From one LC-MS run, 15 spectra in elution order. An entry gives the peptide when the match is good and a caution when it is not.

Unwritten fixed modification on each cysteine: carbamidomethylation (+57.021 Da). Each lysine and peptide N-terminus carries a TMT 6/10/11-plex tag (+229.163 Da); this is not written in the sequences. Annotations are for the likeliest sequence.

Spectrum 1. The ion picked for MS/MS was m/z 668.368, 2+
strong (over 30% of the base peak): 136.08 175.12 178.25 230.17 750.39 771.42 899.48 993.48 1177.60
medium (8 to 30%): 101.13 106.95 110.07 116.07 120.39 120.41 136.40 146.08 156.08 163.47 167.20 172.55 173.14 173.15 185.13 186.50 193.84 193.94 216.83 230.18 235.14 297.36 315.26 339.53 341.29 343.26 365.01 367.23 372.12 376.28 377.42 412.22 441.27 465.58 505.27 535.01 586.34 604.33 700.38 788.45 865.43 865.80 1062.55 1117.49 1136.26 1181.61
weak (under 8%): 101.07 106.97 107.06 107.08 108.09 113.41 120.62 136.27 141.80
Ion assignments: immonium Q at 101.07, immonium Y at 136.08, y1 at 175.12, cleaved tag at 230.17, a1 at 315.26, b1 at 343.26, b3 at 586.34, b4 at 700.38, y6 at 750.39, b5 at 771.42, y7 at 865.43, b6 at 899.48, y8 at 993.48, b7 at 1062.55
Proposed peptide: IQDNAQYVR
Confidence in the match: very high
Modifications: only the fixed ones; Chemical formula: C55[13C]4H95N16[15N]O18; Theoretical neutral mass: 1334.7146 Da; Matched intensity: 39%; Measured neutral mass: 1334.721 Da; Specificity: one end was not made by the enzyme

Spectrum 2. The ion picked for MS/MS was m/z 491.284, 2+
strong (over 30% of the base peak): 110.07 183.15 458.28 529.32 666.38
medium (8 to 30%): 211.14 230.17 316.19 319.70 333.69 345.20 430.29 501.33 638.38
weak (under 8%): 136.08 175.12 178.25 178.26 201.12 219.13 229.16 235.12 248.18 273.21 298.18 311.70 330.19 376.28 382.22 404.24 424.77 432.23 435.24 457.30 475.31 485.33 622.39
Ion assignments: immonium H at 110.07, int. PI-CO at 183.15, y2-H2O at 201.12, int. PI at 211.14, y2 at 219.13, cleaved tag at 230.17, int. HP at 235.12, y3-H2O at 298.18, y3 at 316.19, b4(2+) at 333.69, b1 at 345.20, b5(2+) at 382.22, a2 at 430.29, y4-H2O at 435.24, b2 at 458.28, a3 at 501.33, b3 at 529.32, a4 at 638.38, b4 at 666.38
Proposed peptide: DIAHPIS
Confidence in the match: high
Modifications: only the fixed ones; Chemical formula: C41[13C]4H73N10[15N]O13; Theoretical neutral mass: 980.5494 Da; Matched intensity: 89%; Measured neutral mass: 980.553 Da; Specificity: one end was not made by the enzyme

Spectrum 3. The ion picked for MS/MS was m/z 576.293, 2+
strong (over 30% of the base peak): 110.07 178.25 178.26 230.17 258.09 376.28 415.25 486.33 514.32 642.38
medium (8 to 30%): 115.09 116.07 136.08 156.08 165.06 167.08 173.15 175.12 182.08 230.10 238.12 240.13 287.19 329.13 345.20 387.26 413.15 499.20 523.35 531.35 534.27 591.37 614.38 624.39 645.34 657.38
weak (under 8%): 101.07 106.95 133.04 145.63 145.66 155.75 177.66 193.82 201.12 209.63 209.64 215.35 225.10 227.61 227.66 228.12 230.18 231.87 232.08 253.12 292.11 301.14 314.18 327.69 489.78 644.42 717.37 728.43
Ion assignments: immonium Q at 101.07, immonium C(cam) at 133.04, immonium Y at 136.08, y1 at 182.08, cleaved tag at 230.17, y2 at 253.12, b1 at 287.19, int. PCA at 329.13, a2 at 387.26, y3 at 413.15, b2 at 415.25, a3 at 486.33, b3 at 514.32, a4 at 614.38, b4 at 642.38
Proposed peptide: GQVQPCAY
Confidence in the match: very high
Modifications: only the fixed ones; Chemical formula: C47[13C]4H79N12[15N]O15S; Theoretical neutral mass: 1150.5644 Da; Matched intensity: 40%; Measured neutral mass: 1150.571 Da; Specificity: one end was not made by the enzyme

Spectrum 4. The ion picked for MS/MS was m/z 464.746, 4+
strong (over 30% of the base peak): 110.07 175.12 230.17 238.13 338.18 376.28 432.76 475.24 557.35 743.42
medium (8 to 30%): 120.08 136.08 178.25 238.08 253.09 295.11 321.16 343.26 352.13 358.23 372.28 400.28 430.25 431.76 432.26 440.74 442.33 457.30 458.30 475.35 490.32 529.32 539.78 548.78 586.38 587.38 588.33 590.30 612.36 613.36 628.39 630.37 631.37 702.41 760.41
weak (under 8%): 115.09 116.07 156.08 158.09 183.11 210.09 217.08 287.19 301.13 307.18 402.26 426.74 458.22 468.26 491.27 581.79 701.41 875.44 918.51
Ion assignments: immonium H at 110.07, immonium Y at 136.08, y1-NH3 at 158.09, y1 at 175.12, int. TD at 217.08, cleaved tag at 230.17, y3(2+) at 238.13, int. DH at 253.09, int. HY at 301.13, y2-NH3 at 321.16, y2 at 338.18, b1 at 343.26, b6(2+) at 440.74, b2 at 442.33, y3-NH3 at 458.22, y3 at 475.24, b7(2+) at 491.27, b8-H2O(2+) at 539.78, b8(2+) at 548.78, b3 at 557.35, y4 at 588.33, b9-H2O(2+) at 590.30, b4 at 628.39, b5 at 743.42, y6 at 760.41, y7 at 875.44
Proposed peptide: LVDADHTDTAIHYR
Confidence in the match: very high
Modifications: only the fixed ones; Chemical formula: C78[13C]4H127N22[15N]O26; Theoretical neutral mass: 1854.9427 Da; Matched intensity: 53%; Measured neutral mass: 1854.955 Da; Specificity: one end was not made by the enzyme

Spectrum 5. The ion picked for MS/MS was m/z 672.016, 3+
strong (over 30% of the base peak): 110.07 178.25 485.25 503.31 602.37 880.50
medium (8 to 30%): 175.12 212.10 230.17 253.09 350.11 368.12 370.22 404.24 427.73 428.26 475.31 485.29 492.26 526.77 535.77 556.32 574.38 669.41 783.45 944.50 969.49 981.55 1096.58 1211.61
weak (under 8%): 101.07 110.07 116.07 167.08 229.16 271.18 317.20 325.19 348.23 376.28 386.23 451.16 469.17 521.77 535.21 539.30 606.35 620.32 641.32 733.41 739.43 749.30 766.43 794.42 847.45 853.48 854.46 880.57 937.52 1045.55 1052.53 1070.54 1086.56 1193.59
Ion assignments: immonium Q at 101.07, immonium H at 110.07, y1 at 175.12, int. PN at 212.10, cleaved tag at 230.17, int. HD at 253.09, y2-NH3 at 271.18, b1 at 317.20, int. PNI at 325.19, int. HDD at 368.12, b5(2+) at 370.22, b2-H2O at 386.23, b2 at 404.24, b6(2+) at 427.73, y4-CH4SO at 428.26, int. HDDT at 469.17, a3 at 475.31, b7(2+) at 485.25, b3-H2O at 485.29, y4 at 492.26, b3 at 503.31, b8-H2O(2+) at 526.77, b8(2+) at 535.77, y5-CH4SO at 556.32, a4 at 574.38, b4 at 602.37, y5 at 620.32, b10(2+) at 641.32, y6-CH4SO at 669.41, y6 at 733.41, b5 at 739.43, y7-CH4SO at 783.45, y7 at 847.45, b6 at 854.46, y8-CH4SO at 880.50, y8 at 944.50, b7 at 969.49, y9-CH4SO at 981.55, y9 at 1045.55, b8-H2O at 1052.53, b8 at 1070.54, y10-CH4SO at 1096.58, y11-CH4SO at 1211.61
Proposed peptide: SSVVHDDTPNIQGM[+15.9949]IR
Confidence in the match: very high
Modifications: oxidation on M14; Chemical formula: C81[13C]4H141N24[15N]O29S; Theoretical neutral mass: 2013.0152 Da; Matched intensity: 87%; Measured neutral mass: 2013.026 Da; Specificity: one end was not made by the enzyme

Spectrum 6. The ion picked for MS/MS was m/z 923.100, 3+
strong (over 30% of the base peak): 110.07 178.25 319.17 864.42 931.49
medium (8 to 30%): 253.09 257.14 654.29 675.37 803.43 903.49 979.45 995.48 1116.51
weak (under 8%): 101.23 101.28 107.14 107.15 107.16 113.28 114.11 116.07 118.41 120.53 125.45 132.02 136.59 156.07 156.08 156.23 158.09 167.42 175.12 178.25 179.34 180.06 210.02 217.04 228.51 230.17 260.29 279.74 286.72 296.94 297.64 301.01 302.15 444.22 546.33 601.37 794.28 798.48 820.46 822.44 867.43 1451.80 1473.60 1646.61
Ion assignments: immonium H at 110.07, y1-NH3 at 158.09, y1 at 175.12, cleaved tag at 230.17, int. HD at 253.09, y3-NH3 at 302.15, y3 at 319.17, y6 at 654.29, b5-CH4SO at 675.37, b7-CH4SO at 803.43, y8 at 864.42, b7 at 867.43, b8-CH4SO at 931.49, y9 at 979.45, b8 at 995.48, y10 at 1116.51
Proposed peptide: GM[+15.9949]GFTAGQHFGSEVHDPIGYDSGR
Confidence in the match: high
Modifications: oxidation on M2; Chemical formula: C117[13C]4H176N33[15N]O39S; Theoretical neutral mass: 2766.2659 Da; Matched intensity: 55%; Measured neutral mass: 2766.278 Da; Specificity: one end was not made by the enzyme

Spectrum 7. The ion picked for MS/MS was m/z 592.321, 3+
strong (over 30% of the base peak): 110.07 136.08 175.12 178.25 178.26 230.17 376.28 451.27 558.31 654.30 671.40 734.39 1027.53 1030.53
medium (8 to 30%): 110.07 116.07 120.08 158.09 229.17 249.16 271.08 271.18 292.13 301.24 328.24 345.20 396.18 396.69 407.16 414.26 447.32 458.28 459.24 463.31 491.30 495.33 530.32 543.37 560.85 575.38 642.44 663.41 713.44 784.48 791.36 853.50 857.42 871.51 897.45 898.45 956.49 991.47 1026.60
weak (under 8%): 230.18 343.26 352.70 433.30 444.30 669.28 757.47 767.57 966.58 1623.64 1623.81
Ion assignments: immonium H at 110.07, y1-NH3 at 158.09, y1 at 175.12, cleaved tag at 230.17, b1 at 345.20, y6(2+) at 396.18, int. LSLH at 451.27, b2 at 459.24, a3 at 530.32, b3 at 558.31, y5 at 654.30, b4 at 671.40, b5 at 784.48, y6 at 791.36, b6-H2O at 853.50, b6 at 871.51, b7-H2O at 966.58, y8 at 991.47
Proposed peptide: DNVILSLHPH[+15.9949]NDR
Confidence in the match: low
Other contenders: DNVILSLHP[+15.9949]HNDR (very low)
The peaks do not settle the modification site.
Measured neutral mass: 1773.941 Da

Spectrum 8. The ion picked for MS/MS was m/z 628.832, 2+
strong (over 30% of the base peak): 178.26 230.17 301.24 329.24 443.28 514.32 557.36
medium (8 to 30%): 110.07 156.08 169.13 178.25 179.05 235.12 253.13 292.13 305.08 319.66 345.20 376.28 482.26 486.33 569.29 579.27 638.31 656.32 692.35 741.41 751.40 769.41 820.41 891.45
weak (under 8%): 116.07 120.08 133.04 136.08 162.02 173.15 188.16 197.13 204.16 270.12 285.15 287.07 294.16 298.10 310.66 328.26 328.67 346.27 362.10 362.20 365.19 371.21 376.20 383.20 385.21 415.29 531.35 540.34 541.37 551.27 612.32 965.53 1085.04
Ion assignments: immonium H at 110.07, immonium C(cam) at 133.04, y1 at 179.05, cleaved tag at 230.17, y2 at 292.13, b4-H2O(2+) at 319.66, b4(2+) at 328.67, b1 at 345.20, b5-H2O(2+) at 376.20, b5(2+) at 385.21, b2 at 482.26, b3 at 569.29, b4-H2O at 638.31, b4 at 656.32, a5 at 741.41, b5-H2O at 751.40, b5 at 769.41, b7 at 965.53
Proposed peptide: DHSSLPVIC
Confidence in the match: very high
Modifications: only the fixed ones; Chemical formula: C51[13C]4H90N13[15N]O17S; Theoretical neutral mass: 1255.6434 Da; Matched intensity: 36%; Measured neutral mass: 1255.649 Da; Specificity: one end was not made by the enzyme

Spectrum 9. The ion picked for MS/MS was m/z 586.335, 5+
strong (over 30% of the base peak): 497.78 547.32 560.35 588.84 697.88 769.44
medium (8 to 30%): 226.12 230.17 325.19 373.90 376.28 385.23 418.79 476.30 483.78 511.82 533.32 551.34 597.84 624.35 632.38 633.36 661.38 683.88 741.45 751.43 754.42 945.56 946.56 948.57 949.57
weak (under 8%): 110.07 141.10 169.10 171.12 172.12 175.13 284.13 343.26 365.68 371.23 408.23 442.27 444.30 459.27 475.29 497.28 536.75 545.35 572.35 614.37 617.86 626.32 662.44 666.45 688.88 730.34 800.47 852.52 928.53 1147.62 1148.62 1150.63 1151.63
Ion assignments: nothing assigned
Proposed peptide: unidentified
Measured neutral mass: 2926.639 Da

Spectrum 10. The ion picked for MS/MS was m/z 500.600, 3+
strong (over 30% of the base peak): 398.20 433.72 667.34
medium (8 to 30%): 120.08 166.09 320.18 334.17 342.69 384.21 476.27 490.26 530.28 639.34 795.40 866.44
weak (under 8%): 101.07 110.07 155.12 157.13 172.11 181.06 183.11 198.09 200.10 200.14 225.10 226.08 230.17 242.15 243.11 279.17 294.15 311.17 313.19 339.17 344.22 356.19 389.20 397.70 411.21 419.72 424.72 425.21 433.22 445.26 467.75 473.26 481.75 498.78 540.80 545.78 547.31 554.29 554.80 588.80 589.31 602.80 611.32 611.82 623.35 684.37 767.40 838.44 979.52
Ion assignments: immonium Q at 101.07, immonium H at 110.07, immonium F at 120.08, y1 at 166.09, int. QA-CO at 172.11, int. QA at 200.10, cleaved tag at 230.17, int. IQ at 242.15, int. QN at 243.11, y2 at 279.17, int. QAI at 313.19, b4(2+) at 334.17, b1 at 344.22, int. IQN at 356.19, b5-H2O(2+) at 389.20, b5(2+) at 398.20, b6-H2O(2+) at 424.72, b6-NH3(2+) at 425.21, b6(2+) at 433.72, a2 at 445.26, b2 at 473.26, b7-NH3(2+) at 481.75, b7(2+) at 490.26, b3 at 530.28, b8-NH3(2+) at 545.78, b8(2+) at 554.29, b8(2+) isotope at 554.80, b9-NH3(2+) at 602.80, b9(2+) at 611.32, b9(2+) isotope at 611.82, a4 at 639.34, b4 at 667.34, a5 at 767.40, b5 at 795.40, a6 at 838.44, b6 at 866.44, b7 at 979.52
Proposed peptide: NEGHQAIQNIF
Confidence in the match: very high
Modifications: only the fixed ones; Chemical formula: C63[13C]4H103N18[15N]O20; Theoretical neutral mass: 1498.7731 Da; Matched intensity: 79%; Measured neutral mass: 1498.778 Da; Specificity: one end was not made by the enzyme

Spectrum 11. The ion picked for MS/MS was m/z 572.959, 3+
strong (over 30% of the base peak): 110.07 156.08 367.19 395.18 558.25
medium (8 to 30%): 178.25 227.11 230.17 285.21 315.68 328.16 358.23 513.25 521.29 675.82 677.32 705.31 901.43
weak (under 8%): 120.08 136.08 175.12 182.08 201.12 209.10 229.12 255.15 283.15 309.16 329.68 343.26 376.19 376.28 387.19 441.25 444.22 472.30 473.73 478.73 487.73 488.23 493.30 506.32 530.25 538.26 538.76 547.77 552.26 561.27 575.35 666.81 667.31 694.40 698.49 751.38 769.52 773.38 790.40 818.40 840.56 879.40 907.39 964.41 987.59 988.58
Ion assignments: immonium H at 110.07, immonium F at 120.08, immonium Y at 136.08, y1 at 156.08, cleaved tag at 230.17, y2 at 255.15, b3(2+) at 329.68, b1 at 358.23, int. FLD at 376.19, b4(2+) at 387.19, b5(2+) at 444.22, b6-H2O(2+) at 478.73, b6(2+) at 487.73, b6(2+) isotope at 488.23, a2 at 493.30, b2 at 521.29, b7-H2O(2+) at 552.26, b7(2+) at 561.27, b9-NH3(2+) at 666.81, b9-NH3(2+) isotope at 667.31, b4 at 773.38
Proposed peptide: QYHDNSFLDLVH
Confidence in the match: very high
Modifications: only the fixed ones; Chemical formula: C75[13C]4H114N19[15N]O23; Theoretical neutral mass: 1715.8470 Da; Matched intensity: 41%; Measured neutral mass: 1715.855 Da; Specificity: one end was not made by the enzyme

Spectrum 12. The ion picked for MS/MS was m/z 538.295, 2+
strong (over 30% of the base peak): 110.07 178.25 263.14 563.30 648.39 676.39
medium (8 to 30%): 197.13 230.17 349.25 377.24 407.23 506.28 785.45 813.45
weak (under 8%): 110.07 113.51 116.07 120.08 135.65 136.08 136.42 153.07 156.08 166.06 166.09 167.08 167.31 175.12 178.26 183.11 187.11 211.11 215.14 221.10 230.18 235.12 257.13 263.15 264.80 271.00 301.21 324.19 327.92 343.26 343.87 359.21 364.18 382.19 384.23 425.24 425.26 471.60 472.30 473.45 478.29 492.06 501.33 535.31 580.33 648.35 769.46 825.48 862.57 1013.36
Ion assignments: immonium H at 110.07, immonium F at 120.08, y1 at 166.09, cleaved tag at 230.17, int. HP at 235.12, y2 at 263.14, a1 at 349.25, b1 at 377.24, y3-H2O at 382.19, b5(2+) at 407.23, a2 at 478.29, b2 at 506.28, a3 at 535.31, b3 at 563.30, a4 at 648.39, b4 at 676.39, a5 at 785.45, b5 at 813.45
Proposed peptide: FEGIHPF
Confidence in the match: high
Modifications: only the fixed ones; Chemical formula: C50[13C]4H75N10[15N]O12; Theoretical neutral mass: 1074.5701 Da; Matched intensity: 76%; Measured neutral mass: 1074.575 Da; Specificity: one end was not made by the enzyme

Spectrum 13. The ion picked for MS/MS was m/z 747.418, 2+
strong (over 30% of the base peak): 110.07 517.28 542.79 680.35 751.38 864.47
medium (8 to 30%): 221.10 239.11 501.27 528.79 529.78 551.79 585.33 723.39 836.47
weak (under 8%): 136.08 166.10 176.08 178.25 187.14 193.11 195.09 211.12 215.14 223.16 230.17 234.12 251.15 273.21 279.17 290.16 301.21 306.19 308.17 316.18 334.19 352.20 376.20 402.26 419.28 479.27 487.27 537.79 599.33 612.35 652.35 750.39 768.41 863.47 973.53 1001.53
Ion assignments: immonium H at 110.07, immonium Y at 136.08, int. TI-CO at 187.14, int. HT-CO at 211.12, int. TI at 215.14, int. HT-H2O at 221.10, int. LH-CO at 223.16, cleaved tag at 230.17, int. HT at 239.11, int. LH at 251.15, a1 at 273.21, y2 at 279.17, b1 at 301.21, int. LHT-H2O at 334.19, int. LHT at 352.20, b2 at 402.26, b7(2+) at 501.27, b3 at 517.28, b8-H2O(2+) at 542.79, b8(2+) at 551.79, b9-H2O(2+) at 599.33, y5-H2O at 612.35, a4 at 652.35, b4 at 680.35, a5 at 723.39, b5 at 751.38, a6 at 836.47, b6 at 864.47, a7 at 973.53, b7 at 1001.53
Proposed peptide: ATDYALHTILF
Confidence in the match: very high
Modifications: only the fixed ones; Chemical formula: C68[13C]4H109N14[15N]O19; Theoretical neutral mass: 1492.8129 Da; Matched intensity: 86%; Measured neutral mass: 1492.821 Da; Specificity: one end was not made by the enzyme

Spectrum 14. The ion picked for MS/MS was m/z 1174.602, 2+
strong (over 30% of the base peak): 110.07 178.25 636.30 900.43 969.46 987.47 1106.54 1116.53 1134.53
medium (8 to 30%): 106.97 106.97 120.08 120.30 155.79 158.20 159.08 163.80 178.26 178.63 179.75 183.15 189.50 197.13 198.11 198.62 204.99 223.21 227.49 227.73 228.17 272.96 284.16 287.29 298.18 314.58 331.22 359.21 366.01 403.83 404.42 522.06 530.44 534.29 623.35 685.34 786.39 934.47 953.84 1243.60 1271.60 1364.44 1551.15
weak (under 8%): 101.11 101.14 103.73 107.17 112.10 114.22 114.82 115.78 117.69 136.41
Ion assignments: immonium H at 110.07, immonium F at 120.08, int. PVS at 284.16, int. PIS at 298.18, a1 at 331.22, b1 at 359.21, y5 at 534.29, b3 at 685.34, b4 at 786.39, b5 at 900.43, b6-H2O at 969.46, b6 at 987.47, a7 at 1106.54, b7-H2O at 1116.53, b7 at 1134.53, a8 at 1243.60, b8 at 1271.60
Proposed peptide: EYYTNSFHIPVSFPISAF
Confidence in the match: high
Modifications: only the fixed ones; Chemical formula: C111[13C]4H159N22[15N]O30; Theoretical neutral mass: 2347.1728 Da; Matched intensity: 47%; Measured neutral mass: 2347.189 Da; Specificity: one end was not made by the enzyme

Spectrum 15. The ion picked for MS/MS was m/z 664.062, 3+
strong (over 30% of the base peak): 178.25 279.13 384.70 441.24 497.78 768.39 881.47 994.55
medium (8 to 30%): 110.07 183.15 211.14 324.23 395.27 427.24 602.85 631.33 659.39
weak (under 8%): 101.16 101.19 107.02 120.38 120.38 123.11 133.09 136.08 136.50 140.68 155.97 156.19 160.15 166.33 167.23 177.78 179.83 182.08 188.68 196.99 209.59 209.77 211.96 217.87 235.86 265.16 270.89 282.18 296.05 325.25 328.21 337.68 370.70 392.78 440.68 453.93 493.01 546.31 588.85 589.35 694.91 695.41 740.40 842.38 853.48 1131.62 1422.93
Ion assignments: immonium H at 110.07, immonium Y at 136.08, y1 at 182.08, int. IP-CO at 183.15, int. IP at 211.14, y2 at 279.13, int. ALP at 282.18, int. IIP at 324.23, b5(2+) at 384.70, int. PILA at 395.27, b6(2+) at 441.24, b7(2+) at 497.78, b8(2+) at 546.31, b9(2+) at 602.85, b4 at 631.33, b10(2+) at 659.39, b11(2+) at 694.91, b11(2+) isotope at 695.41, a5 at 740.40, b5 at 768.39, a6 at 853.48, b6 at 881.47, b7 at 994.55
Proposed peptide: AESNHIIPILALPLPY
Confidence in the match: very high
Modifications: only the fixed ones; Chemical formula: C92[13C]4H153N20[15N]O24; Theoretical neutral mass: 1989.1502 Da; Matched intensity: 74%; Measured neutral mass: 1989.164 Da; Specificity: one end was not made by the enzyme

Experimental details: Derived from Desulfitobacterium hafniense DCB-2. Conditions of this sample: strain: DCB-2; material: cells; extract: OFF-Gel peptide fraction; fraction: 04. enzyme=trypsin. These are HCD spectra acquired on Orbitrap Fusion Lumos.